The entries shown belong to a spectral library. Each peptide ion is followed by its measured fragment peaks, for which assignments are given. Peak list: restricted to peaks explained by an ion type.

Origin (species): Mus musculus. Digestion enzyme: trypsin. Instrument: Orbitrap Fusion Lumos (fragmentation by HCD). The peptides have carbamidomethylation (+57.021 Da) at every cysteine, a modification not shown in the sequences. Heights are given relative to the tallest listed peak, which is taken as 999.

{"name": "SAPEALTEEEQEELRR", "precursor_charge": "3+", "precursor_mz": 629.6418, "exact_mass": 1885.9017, "ions": {"131.081": [223, "a2"], "159.076": [106, "b2"], "175.118": [252, "y1"], "298.139": [184, "int APE"], "544.769": [103, "y8^2"], "576.952": [563, "y14^3"], "577.287": [678, "y14^3 isotope"], "609.295": [95, "y9^2"], "659.816": [326, "y10^2"], "716.359": [365, "y11^2"], "751.877": [999, "y12^2"], "807.394": [113, "y13-H2O^2"], "816.398": [754, "y13^2"], "864.925": [660, "y14^2"]}}
How sure: 0.99